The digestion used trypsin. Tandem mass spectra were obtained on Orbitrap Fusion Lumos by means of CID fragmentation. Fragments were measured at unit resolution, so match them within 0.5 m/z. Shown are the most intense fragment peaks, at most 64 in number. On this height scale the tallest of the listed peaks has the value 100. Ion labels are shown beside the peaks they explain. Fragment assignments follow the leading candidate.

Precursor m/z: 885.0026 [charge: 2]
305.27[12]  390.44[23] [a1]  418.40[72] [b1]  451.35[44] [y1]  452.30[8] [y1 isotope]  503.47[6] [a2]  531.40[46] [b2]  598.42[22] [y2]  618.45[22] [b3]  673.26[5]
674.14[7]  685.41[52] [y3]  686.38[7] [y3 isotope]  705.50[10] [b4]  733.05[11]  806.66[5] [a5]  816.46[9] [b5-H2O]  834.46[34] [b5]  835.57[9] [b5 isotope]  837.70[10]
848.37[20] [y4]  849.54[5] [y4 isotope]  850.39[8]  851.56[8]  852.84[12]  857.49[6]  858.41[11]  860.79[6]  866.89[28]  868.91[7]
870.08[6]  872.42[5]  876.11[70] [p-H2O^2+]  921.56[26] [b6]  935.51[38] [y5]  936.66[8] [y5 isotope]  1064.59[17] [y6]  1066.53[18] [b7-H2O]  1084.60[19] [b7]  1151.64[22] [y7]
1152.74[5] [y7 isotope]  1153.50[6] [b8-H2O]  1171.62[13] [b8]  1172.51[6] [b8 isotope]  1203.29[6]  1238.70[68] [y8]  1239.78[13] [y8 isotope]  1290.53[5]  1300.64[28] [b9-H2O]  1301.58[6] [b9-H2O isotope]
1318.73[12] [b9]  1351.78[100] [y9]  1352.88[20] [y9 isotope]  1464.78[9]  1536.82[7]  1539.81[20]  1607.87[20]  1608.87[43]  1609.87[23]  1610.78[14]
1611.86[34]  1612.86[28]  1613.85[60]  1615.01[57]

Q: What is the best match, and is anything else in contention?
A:
1. [TMTpro]-IISSESYSFK[TMTpro], probability 99%

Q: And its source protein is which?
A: DNA-dependent protein kinase catalytic subunit (PRKDC, P78527), residues 3534 to 3543.

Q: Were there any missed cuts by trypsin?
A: No missed cleavages.

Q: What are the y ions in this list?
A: y1, y2, y3, y4, y5, y6, y7, y8 and y9.

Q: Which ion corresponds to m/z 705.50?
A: Identity of m/z 705.50: b4 - the first 4 residues (IISS), charge 1+.